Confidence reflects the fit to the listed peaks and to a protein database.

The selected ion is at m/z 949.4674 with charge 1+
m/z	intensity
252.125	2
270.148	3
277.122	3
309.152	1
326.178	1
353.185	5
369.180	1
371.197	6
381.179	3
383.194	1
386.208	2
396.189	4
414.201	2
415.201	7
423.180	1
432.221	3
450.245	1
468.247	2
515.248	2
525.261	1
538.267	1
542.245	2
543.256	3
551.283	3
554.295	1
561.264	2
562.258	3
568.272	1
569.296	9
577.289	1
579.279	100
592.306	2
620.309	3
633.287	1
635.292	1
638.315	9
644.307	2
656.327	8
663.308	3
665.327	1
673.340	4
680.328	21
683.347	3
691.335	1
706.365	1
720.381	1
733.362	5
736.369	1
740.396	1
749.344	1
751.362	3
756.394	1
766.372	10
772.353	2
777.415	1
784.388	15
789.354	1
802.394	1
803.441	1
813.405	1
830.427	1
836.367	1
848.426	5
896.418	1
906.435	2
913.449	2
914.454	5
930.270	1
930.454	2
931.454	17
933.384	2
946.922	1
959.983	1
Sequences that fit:
  TPATPTSQF: 99%
Mods: none
Formula: C42H64N10O15
Error: +5.1 ppm
Intensity explained: 72%
Backbone bonds with an ion: 8 of 8
Source protein: Dual specificity protein phosphatase 4 (DUSP4, Q13115)
Residues: 356-364
Organism: Homo sapiens
Stretches of unproven order: none
Annotation:
* 270.148 = b3
* 353.185 = b4-H2O
* 371.197 = b4
* 381.179 = y3
* 414.201 = int(PTSQ)
* 468.247 = b5
* 551.283 = b6-H2O
* 561.264 = y5-H2O
* 562.258 = y5-NH3
* 569.296 = b6
* 579.279 = y5
* 638.315 = b7-H2O
* 656.327 = b7
* 663.308 = y6-NH3
* 680.328 = y6
* 733.362 = y7-H2O
* 751.362 = y7
* 756.394 = a8
* 766.372 = b8-H2O
* 784.388 = b8
* 848.426 = y8
* 931.454 = prec-H2O

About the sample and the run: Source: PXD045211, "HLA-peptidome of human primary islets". Biological source: Homo sapiens. Sample conditions: material: pancreatic islets; clinical group: non-diabetic donor; treatment: none (untreated); extract: HLA class I-bound peptides (W6/32 immunoprecipitation). Enzyme field: none; sample not digested. The measurements were made on timsTOF SCP.